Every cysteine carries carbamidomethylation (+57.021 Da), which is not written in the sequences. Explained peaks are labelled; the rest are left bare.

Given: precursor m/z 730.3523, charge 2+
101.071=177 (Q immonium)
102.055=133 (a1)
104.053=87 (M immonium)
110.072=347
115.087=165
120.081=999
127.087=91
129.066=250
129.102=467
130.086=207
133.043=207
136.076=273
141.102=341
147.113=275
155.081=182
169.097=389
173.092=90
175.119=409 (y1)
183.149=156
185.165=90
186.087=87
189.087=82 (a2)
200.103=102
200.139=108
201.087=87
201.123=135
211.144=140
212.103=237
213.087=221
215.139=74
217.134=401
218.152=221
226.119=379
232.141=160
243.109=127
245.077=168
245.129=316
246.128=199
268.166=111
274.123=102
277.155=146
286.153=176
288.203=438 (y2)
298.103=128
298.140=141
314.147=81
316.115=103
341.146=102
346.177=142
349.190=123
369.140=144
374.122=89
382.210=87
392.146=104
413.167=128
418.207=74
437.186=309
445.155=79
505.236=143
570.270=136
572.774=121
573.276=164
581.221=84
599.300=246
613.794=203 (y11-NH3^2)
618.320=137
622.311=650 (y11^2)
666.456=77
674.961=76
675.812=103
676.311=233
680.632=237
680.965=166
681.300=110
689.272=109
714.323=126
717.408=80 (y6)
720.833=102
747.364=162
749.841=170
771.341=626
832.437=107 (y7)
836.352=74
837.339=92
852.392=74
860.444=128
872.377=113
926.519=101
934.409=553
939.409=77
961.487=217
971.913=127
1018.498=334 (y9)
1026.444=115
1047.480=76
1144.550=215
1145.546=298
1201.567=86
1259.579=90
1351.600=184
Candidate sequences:
* ESPQGEDMLNAIR [probable, 90%]
Calculated mass: 1458.6773 Da
Precursor error: +8.7 ppm
Backbone bonds with an ion: 6 of 12
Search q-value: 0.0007
Organism: Mus musculus
Measured neutral mass: 1458.690 Da

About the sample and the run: Organism(s): Mus musculus. Sample details: material: brain tryptic digest; dose: 100 ng peptide injected. Peptides were generated by digestion with trypsin. Mass spectrometer Q Exactive, fragmentation HCD.